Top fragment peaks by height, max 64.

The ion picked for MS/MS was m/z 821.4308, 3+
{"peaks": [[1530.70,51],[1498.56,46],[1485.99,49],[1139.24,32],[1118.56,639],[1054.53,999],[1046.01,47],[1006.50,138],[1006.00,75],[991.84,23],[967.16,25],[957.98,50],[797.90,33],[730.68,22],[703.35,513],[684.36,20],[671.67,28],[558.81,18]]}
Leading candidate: LIGAPPGYVGYEEGGQLTETVRR [uncertain]
Precursor neutral mass: 2461.271 Da
Assigned peaks: {"y10(2+)": 558.81, "y14(2+)": 797.90, "y18(2+)": 1006.00, "y18(2+) M+1": 1006.50, "y19-NH3(2+)": 1046.01, "y19(2+)": 1054.53, "y21(2+)": 1118.56}

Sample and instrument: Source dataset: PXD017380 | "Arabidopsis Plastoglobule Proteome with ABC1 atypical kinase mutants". The sample was taken from Arabidopsis thaliana. The sample: strain: Col-0; time: 2.5 weeks growth; medium: soil, 16 hour photoperiod. The proteins were cleaved with trypsin. Spectrometer: Q Exactive.